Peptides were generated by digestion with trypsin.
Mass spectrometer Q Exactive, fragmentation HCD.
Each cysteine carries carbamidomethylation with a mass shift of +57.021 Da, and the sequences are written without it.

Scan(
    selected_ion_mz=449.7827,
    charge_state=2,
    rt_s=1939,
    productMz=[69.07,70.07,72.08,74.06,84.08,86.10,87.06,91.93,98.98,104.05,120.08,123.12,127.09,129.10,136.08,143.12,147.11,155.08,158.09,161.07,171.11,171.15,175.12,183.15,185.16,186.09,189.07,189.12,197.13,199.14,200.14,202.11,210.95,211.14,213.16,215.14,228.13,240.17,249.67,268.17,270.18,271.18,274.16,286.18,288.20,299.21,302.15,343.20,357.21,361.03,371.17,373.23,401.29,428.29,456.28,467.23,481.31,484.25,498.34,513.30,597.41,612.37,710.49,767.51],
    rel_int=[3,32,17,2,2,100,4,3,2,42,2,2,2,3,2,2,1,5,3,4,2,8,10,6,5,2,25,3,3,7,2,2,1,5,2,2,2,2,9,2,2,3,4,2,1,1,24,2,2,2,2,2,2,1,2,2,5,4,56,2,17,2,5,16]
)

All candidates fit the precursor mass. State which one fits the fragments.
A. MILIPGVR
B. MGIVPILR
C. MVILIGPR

B - MGIVPILR. b and y ions matched: 3 for A, 11 for B and 2 for C.

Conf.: 99%
Ion assignments: 86.10 is imm(L/I); 498.34 is y4; 104.05 is imm(M); 70.07 is imm(P); 189.07 is b2; 302.15 is b3; 597.41 is y5; 72.08 is imm(V); 767.51 is y7; 175.12 is y1; 249.67 is y4++; 183.15 is internal PI-CO; 211.14 is internal PI; 185.16 is internal IV-CO; 710.49 is y6; 481.31 is y4-NH3; 274.16 is a3; 161.07 is a2; 271.18 is y2-NH3; 197.13 is internal VP; 158.09 is y1-NH3; 213.16 is internal IV; 143.12 is internal GI-CO; 171.11 is internal GI; 270.18 is internal GIV; 401.29 is y3; 288.20 is y2; 299.21 is y5++